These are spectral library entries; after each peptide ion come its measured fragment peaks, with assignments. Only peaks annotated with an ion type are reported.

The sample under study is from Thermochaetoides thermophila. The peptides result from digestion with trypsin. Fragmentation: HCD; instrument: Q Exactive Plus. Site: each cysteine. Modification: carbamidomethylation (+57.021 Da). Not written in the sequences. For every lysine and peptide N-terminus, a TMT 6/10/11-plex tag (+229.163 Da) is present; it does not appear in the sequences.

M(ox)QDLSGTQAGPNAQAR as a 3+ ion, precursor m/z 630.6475
101.071; 12 <immonium Q>
175.118; 25 <y1>
230.170; 18 <tag ion>
328.676; 21 <y6^2+>
357.187; 7 <y7^2+>
374.213; 7 <y3>
445.249; 11 <y4>
556.290; 13 <b3-CH4SO>
559.294; 10 <y5>
620.289; 43 <b3>
656.345; 51 <y6>
669.380; 12 <b4-CH4SO>
713.367; 100 <y7>
733.373; 37 <b4>
756.407; 11 <b5-CH4SO>
784.404; 78 <y8>
820.405; 27 <b5>
877.427; 27 <b6>
895.432; 12 <y9-NH3>
912.461; 18 <y9>
914.472; 10 <b7-CH4SO>
960.463; 11 <b7-H2O>
978.476; 12 <b7>
Posterior probability: 0.99